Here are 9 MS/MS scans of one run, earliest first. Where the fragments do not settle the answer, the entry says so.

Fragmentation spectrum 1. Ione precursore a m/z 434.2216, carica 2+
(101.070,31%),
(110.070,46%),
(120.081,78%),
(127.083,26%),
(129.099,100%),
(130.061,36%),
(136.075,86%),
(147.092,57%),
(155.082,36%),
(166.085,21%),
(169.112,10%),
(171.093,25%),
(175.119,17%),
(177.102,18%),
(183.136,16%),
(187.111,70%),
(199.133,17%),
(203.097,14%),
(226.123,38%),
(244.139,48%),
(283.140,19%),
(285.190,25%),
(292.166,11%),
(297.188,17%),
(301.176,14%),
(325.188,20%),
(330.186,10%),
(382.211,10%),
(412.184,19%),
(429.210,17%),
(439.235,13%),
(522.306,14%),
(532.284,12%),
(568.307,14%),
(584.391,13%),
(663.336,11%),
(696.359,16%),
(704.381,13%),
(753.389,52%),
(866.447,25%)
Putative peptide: unassigned

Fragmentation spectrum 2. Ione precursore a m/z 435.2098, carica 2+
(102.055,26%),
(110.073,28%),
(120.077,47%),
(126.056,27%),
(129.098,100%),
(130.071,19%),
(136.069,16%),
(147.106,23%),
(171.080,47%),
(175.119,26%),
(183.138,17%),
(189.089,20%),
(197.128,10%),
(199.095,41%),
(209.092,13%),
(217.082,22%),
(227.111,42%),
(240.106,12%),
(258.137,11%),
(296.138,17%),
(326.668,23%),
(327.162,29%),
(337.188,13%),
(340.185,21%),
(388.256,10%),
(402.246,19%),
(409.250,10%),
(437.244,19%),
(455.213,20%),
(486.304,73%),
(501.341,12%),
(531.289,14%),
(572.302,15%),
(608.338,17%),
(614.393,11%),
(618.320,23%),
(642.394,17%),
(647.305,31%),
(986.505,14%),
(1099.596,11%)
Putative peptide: SYSLNER with an M+1 precursor
Probability: 65%
Other possibilities: none found
Ion assignments: y1 (175.119), y4 (531.289), y5 (618.320), imm(E) (102.055)

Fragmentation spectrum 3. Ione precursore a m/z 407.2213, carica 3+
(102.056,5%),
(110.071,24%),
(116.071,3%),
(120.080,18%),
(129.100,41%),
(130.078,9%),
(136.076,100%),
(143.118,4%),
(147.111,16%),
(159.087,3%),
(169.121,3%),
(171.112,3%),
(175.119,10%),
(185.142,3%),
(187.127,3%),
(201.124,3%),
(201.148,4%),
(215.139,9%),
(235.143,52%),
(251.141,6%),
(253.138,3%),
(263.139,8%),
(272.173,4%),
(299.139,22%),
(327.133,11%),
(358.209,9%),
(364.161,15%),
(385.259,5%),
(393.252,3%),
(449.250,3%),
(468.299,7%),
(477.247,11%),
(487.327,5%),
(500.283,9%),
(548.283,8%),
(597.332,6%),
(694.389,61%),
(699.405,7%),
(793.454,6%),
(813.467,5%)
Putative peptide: VYYVPEHIAK with an M+1 precursor
Probability: 99%
Other possibilities: none found
PTMs: none
Ion assignments: y1 (147.111), y4 (468.299), y5 (597.332), y6 (694.389), y7 (793.454), b2 (263.139), y2-NH3 (201.124), a2 (235.143), int. YY-CO (299.139), int. YY (327.133), int. PEH (364.161), int. PEHI (477.247), int. PEHIA (548.283), imm(E) (102.056), imm(H) (110.071), imm(Y) (136.076)

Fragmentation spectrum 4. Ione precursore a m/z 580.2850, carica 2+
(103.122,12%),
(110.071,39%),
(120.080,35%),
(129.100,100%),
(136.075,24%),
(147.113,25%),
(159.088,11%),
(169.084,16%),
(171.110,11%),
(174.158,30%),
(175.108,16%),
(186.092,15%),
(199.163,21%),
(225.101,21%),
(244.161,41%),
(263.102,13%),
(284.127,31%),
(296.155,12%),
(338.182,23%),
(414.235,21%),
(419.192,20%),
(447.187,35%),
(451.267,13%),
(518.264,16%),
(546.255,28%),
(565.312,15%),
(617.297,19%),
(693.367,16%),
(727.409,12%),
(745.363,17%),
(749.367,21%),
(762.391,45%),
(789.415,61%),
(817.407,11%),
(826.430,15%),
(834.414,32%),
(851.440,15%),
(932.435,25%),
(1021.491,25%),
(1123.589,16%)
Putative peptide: FDAPLDAPDAK
Probability: 55%
Other possibilities: none found
Ion assignments: y1 (147.113), y8 (826.430), b2 (263.102), imm(F) (120.080)

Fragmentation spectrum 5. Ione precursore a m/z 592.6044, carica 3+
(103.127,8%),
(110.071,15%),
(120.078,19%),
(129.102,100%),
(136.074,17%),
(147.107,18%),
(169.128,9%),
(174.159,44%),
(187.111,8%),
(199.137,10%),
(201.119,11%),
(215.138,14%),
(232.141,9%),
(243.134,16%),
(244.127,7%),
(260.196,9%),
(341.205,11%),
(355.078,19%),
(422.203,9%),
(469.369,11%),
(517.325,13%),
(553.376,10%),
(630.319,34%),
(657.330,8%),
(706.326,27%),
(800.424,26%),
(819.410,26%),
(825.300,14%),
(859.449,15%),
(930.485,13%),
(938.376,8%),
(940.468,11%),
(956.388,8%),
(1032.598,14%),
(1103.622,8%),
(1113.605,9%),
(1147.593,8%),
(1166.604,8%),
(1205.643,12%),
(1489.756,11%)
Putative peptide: EHGTDESSLLDDSELK with an M+1 precursor
Probability: 60%
Other possibilities: none found
Ion assignments: y2 (260.196), y6 (706.326), y7 (819.410), b9 (956.388), y1-H2O (129.102), b8-H2O (825.300), b9-H2O (938.376), imm(H) (110.071)

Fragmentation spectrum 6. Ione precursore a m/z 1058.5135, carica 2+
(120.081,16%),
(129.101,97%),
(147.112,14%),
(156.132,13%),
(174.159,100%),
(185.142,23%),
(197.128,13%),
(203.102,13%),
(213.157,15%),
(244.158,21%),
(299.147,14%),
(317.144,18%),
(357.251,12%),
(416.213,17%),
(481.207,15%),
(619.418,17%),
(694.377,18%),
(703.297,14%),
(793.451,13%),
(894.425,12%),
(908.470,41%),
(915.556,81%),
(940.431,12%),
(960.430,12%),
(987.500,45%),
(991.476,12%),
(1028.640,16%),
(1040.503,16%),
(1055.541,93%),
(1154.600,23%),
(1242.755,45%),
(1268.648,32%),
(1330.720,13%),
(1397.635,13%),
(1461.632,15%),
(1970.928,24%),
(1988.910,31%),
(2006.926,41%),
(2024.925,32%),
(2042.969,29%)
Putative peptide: not identified

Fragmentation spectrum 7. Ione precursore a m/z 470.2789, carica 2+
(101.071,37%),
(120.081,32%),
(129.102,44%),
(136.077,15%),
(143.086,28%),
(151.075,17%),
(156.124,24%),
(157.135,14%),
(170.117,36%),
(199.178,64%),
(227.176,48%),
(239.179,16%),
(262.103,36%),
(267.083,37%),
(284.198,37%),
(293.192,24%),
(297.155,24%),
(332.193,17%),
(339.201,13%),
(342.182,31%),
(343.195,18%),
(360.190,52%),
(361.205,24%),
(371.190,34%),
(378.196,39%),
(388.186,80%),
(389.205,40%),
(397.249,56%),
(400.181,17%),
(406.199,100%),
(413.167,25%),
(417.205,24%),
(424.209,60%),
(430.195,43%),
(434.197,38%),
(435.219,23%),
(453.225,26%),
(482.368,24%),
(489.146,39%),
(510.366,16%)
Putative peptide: LLIGLPAQD
Probability: 45%
Other possibilities: none found
Ion assignments: y2 (262.103), y4 (430.195), b2 (227.176), b5 (510.366), y4-NH3 (413.167), a2 (199.178), a5 (482.368), imm(Q) (101.071)

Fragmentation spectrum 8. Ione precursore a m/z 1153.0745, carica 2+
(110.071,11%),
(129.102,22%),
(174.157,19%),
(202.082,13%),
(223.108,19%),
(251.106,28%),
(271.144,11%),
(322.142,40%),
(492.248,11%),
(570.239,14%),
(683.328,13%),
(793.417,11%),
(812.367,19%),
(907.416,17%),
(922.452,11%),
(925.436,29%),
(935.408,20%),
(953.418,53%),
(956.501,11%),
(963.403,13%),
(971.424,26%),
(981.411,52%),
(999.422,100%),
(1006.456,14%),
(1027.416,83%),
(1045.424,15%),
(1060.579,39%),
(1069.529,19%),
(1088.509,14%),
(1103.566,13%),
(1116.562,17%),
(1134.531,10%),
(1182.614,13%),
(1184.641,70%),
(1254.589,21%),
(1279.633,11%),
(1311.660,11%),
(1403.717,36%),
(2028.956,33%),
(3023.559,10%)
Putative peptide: KFPEFSQEELFETIEQFR with an M+1 precursor
Probability: 90%
Other possibilities: none found
PTMs: none
Ion assignments: y6 (793.417), y7 (922.452), y8 (1069.529), y9 (1182.614), y10 (1311.660), y16 (2028.956), y17++ (1088.509), y16-NH3++ (1006.456), b11-NH3++ (683.328)

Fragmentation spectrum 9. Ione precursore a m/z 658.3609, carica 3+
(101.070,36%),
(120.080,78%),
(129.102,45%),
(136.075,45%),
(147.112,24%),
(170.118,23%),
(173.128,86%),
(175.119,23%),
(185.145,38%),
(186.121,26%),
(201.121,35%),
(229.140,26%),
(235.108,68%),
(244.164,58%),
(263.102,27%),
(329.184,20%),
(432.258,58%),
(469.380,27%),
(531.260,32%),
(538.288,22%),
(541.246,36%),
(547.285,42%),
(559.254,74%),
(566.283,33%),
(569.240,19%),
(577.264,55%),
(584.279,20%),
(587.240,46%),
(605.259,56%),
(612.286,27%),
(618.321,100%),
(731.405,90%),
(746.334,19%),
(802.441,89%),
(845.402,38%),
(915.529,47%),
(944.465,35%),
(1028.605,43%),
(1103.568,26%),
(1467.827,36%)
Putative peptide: SLQSTDNVVLLAIADGLSR with an M+1 precursor
Probability: 99%
Other possibilities: none found
PTMs: none
Ion assignments: y1 (175.119), y4 (432.258), y5 (547.285), y6 (618.321), y7 (731.405), y8 (802.441), y9 (915.529), y10 (1028.605), b2 (201.121), b3 (329.184), b7 (746.334), b8 (845.402), b9 (944.465), a2 (173.128), imm(Q) (101.070)

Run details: Proteolysis was carried out with trypsin.